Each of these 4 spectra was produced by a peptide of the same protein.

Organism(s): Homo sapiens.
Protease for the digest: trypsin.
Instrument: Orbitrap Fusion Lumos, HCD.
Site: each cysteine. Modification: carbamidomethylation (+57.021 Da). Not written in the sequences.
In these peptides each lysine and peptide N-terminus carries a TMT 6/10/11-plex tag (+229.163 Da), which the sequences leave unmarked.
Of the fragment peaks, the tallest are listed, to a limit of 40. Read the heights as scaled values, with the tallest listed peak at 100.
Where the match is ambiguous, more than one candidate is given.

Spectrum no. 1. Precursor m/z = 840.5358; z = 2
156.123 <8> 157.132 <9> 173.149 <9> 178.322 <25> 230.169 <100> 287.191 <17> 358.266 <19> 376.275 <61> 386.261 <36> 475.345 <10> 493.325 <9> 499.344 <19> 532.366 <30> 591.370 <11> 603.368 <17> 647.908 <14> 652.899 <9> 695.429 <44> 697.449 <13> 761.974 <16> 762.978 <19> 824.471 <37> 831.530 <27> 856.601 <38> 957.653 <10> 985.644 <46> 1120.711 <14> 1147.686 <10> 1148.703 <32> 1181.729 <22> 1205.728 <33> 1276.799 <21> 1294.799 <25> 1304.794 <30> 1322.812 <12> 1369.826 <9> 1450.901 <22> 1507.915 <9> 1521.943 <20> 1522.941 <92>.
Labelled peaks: intact tag (230.169) | b1 (287.191) | a2 (358.266) | y1 (376.275) | b2 (386.261) | y2 (475.345) | b5²⁺ (493.325) | b3 (499.344) | y3 (532.366) | y6²⁺ (591.370) | b7²⁺ (603.368) | y7²⁺ (647.908) | b8²⁺ (652.899) | y4 (695.429) | y8²⁺ (697.449) | y5 (824.471) | parent-H2O²⁺ (831.530) | b4 (856.601) | a5 (957.653) | b5 (985.644) | a6 (1120.711) | b6 (1148.703) | y6 (1181.729) | b7 (1205.728) | y7-H2O (1276.799) | b8 (1304.794)
Peptide call: GVLKEYGVK, 99%

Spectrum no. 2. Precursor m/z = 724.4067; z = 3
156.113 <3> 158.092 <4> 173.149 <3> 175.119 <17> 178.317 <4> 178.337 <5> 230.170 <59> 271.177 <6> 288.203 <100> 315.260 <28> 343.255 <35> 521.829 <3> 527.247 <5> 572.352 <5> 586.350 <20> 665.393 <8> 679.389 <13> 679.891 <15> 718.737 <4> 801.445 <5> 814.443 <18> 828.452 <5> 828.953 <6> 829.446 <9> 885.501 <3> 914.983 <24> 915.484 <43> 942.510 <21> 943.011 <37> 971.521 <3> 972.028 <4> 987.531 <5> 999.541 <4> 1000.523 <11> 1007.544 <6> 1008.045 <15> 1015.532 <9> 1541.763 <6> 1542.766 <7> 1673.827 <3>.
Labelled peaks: y1-NH3 (158.092) | y1 (175.119) | intact tag (230.170) | y2-NH3 (271.177) | y2 (288.203) | a1 (315.260) | b1 (343.255) | b5²⁺ (521.829) | internal PSNLD (527.247) | b6²⁺ (586.350) | b7²⁺ (679.389) | b7²⁺ iso1 (679.891) | parent-NH3³⁺ (718.737) | y7 (814.443) | b10²⁺ (828.452) | b10²⁺ iso1 (828.953) | internal PMNKE (829.446) | y13²⁺ (914.983) | y13²⁺ iso1 (915.484) | b12²⁺ (942.510) | b12²⁺ iso1 (943.011) | y8 (1000.523) | internal PMNKEW (1015.532)
Peptide call: LPMNKEWPSNLDLR, 99%

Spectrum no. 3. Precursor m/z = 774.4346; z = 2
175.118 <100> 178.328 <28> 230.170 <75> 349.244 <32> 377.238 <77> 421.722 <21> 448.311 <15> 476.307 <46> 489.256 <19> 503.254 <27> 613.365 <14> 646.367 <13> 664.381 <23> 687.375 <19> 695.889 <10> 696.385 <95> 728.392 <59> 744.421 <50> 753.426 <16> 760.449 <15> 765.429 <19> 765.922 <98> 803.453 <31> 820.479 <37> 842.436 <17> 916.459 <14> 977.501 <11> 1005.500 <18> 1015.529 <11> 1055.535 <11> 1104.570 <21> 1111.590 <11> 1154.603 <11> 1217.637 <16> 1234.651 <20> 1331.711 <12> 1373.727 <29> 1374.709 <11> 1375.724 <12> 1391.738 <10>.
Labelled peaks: y1 (175.118) | intact tag (230.170) | a1 (349.244) | b1 (377.238) | b5²⁺ (421.722) | a2 (448.311) | b2 (476.307) | b6²⁺ (503.254) | b3 (613.365) | b9²⁺ (687.375) | b4 (728.392) | parent-H2O²⁺ (765.429) | parent-NH3²⁺ (765.922) | y6-NH3 (803.453) | y6 (820.479) | b5 (842.436) | a6 (977.501) | b6 (1005.500) | y8-NH3 (1055.535) | b7 (1104.570) | y9-NH3 (1154.603)
Peptide call: FVHDNYVIRR, 99%

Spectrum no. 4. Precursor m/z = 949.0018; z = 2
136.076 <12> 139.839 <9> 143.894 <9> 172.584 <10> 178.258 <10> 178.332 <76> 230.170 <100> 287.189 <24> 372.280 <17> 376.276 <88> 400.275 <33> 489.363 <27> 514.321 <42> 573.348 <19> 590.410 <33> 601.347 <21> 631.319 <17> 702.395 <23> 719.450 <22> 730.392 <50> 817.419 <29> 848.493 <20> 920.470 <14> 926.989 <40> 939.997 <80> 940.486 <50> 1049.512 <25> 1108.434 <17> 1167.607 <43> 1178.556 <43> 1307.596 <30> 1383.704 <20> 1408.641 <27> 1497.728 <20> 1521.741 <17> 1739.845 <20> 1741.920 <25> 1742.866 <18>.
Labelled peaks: intact tag (230.170) | b1 (287.189) | a2 (372.280) | y1 (376.276) | b2 (400.275) | y2 (489.363) | b3 (514.321) | y3 (590.410) | b4 (601.347) | a5 (702.395) | y4 (719.450) | b5 (730.392) | b6 (817.419) | y5 (848.493) | parent-H2O²⁺ (939.997) | parent-NH3²⁺ (940.486) | b8 (1049.512) | y8 (1167.607) | b9 (1178.556) | b10 (1307.596) | y10 (1383.704) | b11 (1408.641) | y11 (1497.728) | b12 (1521.741)
Peptide call: GLNSESMTEETLK, 99%

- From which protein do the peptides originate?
  Carbamoyl-phosphate synthase [ammonia], mitochondrial (CPS1, P31327).

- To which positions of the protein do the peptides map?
  GVLKEYGVK (524-532), LPMNKEWPSNLDLR (827-840), GLNSESMTEETLK (893-905), FVHDNYVIRR (1445-1454).

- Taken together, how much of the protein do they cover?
  That is 46 of 1500 residues, so 3%.